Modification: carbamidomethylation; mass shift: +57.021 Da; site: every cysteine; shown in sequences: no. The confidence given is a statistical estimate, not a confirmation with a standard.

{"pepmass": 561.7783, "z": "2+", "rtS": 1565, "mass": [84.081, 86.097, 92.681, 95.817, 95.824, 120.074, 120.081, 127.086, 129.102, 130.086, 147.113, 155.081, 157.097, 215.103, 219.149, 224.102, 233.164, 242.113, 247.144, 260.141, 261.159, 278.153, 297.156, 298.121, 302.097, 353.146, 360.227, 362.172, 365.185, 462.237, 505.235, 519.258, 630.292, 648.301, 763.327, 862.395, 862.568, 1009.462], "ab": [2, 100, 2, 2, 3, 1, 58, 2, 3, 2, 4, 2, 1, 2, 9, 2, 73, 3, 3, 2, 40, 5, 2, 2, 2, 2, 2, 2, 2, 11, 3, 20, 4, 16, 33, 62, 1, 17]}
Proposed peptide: IFVDEGPSMK (0.99)
Molecular formula: C50H79N11O16S | Theoretical neutral mass: 1121.5427 Da | Mass error: -0.6 ppm | Intensity explained: 97% | Bonds covered: 9 of 9 | Order not shown by the fragments: none
Ion assignments: 147.113 = y1, 278.153 = y2, 365.185 = y3, 462.237 = y4, 519.258 = y5, 648.301 = y6, 763.327 = y7, 862.395 = y8, 1009.462 = y9, 505.235 = y9(2+), 261.159 = b2, 360.227 = b3, 129.102 = y1-18, 130.086 = y1-17, 260.141 = y2-18, 630.292 = y6-18, 233.164 = a2, 127.086 = internal-GP-28, 155.081 = internal-GP, 215.103 = internal-VD, 219.149 = internal-FV-28, 224.102 = internal-GPS-18, 242.113 = internal-GPS, 247.144 = internal-FV, 302.097 = internal-DEG, 362.172 = internal-FVD, 84.081 = imm. K-17, 86.097 = imm. L/I, 120.081 = imm. F

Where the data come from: Sample details: method: data-dependent acquisition. Enzyme used for proteolysis: trypsin. The data were collected using HCD fragmentation.